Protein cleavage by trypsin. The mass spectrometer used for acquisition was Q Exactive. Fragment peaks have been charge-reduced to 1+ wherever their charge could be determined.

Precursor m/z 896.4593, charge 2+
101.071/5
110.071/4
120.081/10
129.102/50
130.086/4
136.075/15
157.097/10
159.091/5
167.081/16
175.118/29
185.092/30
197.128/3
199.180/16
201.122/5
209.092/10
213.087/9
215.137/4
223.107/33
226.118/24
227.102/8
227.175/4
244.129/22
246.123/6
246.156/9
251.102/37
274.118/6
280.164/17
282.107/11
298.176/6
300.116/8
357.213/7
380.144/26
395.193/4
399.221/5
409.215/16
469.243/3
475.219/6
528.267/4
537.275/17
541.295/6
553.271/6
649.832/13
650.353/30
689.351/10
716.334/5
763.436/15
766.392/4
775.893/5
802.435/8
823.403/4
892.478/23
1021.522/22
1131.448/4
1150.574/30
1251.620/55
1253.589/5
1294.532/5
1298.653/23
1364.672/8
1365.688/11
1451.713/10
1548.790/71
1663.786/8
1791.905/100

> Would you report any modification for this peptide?
No, nothing to report.

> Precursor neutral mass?
1790.904 Da, found by subtracting 1.00728 from the m/z and multiplying the difference by 2.

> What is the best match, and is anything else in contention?
KDPSLTEEELLQYAR (very high, 99%)

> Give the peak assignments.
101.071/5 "imm(Q)"
110.071/4 "n/a"
120.081/10 "n/a"
129.102/50 "n/a"
130.086/4 "n/a"
136.075/15 "imm(Y)"
157.097/10 "internal PS-CO"
159.091/5 "n/a"
167.081/16 "internal PS-H2O"
175.118/29 "y1"
185.092/30 "internal PS"
197.128/3 "internal LT-H2O"
199.180/16 "internal LL-CO"
201.122/5 "internal SL"
209.092/10 "n/a"
213.087/9 "internal DP"
215.137/4 "internal LT"
223.107/33 "n/a"
226.118/24 "b2-H2O"
227.102/8 "b2-NH3"
227.175/4 "internal LL"
244.129/22 "b2"
246.123/6 "n/a"
246.156/9 "y2"
251.102/37 "n/a"
274.118/6 "n/a"
280.164/17 "internal PSL-H2O"
282.107/11 "internal DPS-H2O"
298.176/6 "internal PSL"
300.116/8 "internal DPS"
357.213/7 "n/a"
380.144/26 "n/a"
395.193/4 "n/a"
399.221/5 "internal PSLT"
409.215/16 "y3"
469.243/3 "n/a"
475.219/6 "n/a"
528.267/4 "internal PSLTE"
537.275/17 "y4"
541.295/6 "b5"
553.271/6 "n/a"
649.832/13 "n/a"
650.353/30 "y5"
689.351/10 "n/a"
716.334/5 "n/a"
763.436/15 "y6"
766.392/4 "y13-NH3^2"
775.893/5 "n/a"
802.435/8 "n/a"
823.403/4 "y14-H2O^2"
892.478/23 "y7"
1021.522/22 "y8"
1131.448/4 "n/a"
1150.574/30 "y9"
1251.620/55 "y10"
1253.589/5 "n/a"
1294.532/5 "n/a"
1298.653/23 "n/a"
1364.672/8 "y11"
1365.688/11 "b12-H2O"
1451.713/10 "y12"
1548.790/71 "y13"
1663.786/8 "y14"
1791.905/100 "precursor"

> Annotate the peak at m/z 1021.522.
m/z 1021.522 is identified as y8, representing the last 8 residues (EELLQYAR), charge 1+.

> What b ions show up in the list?
b2 and b5.

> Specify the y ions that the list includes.
y1, y2, y3, y4, y5, y6, y7, y8, y9, y10, y11, y12, y13 and y14.

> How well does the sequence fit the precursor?
The m/z calculates to 896.4598, so the error is -0.6 ppm.